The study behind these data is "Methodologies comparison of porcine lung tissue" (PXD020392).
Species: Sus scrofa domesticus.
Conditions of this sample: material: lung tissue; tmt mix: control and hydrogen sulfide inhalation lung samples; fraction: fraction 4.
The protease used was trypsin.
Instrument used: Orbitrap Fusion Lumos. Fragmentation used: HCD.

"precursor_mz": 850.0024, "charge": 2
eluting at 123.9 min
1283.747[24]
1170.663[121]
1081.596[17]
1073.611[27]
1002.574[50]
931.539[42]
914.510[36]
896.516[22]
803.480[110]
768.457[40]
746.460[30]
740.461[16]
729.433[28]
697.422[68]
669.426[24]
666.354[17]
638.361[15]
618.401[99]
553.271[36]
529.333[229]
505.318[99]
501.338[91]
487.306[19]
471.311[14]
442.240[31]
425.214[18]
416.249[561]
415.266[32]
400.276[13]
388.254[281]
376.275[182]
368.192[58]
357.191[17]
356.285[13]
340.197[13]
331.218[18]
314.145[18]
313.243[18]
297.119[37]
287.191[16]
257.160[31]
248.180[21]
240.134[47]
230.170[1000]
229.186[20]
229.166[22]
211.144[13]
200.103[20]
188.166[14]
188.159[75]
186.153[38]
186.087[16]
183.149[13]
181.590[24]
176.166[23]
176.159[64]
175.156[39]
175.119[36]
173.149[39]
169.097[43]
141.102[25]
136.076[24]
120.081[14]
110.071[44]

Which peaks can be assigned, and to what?
141.102: int. PA-CO; 169.097: int. PA; 183.149: int. LP-CO; 186.087: int. QG; 200.103: int. AQ; 211.144: int. LP; 230.170: tag ion; 240.134: int. PAA; 314.145: int. QGQ; 368.192: int. PAAQ; 376.275: y1+; 388.254: a1+; 416.249: b1+; 425.214: int. PAAQG; 487.306: y2-H2O+; 501.338: a2+; 505.318: y2+; 529.333: b2+; 553.271: int. PAAQGQ; 618.401: y3+; 669.426: a4+; 697.422: b4+; 729.433: y4-NH3+; 740.461: a5+; 746.460: y4+; 768.457: b5+; 803.480: y5+; 896.516: b6+; 914.510: y6-NH3+; 931.539: y6+; 1002.574: y7+; 1073.611: y8+; 1081.596: b8+; 1170.663: y9+; 1283.747: y10+

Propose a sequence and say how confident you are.
(+229.16)-WLPAAQGQLEK(+229.16) - 99%

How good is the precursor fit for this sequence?
The deviation from the calculated m/z of 850.0008 is +1.9 ppm.

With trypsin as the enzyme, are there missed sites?
None present.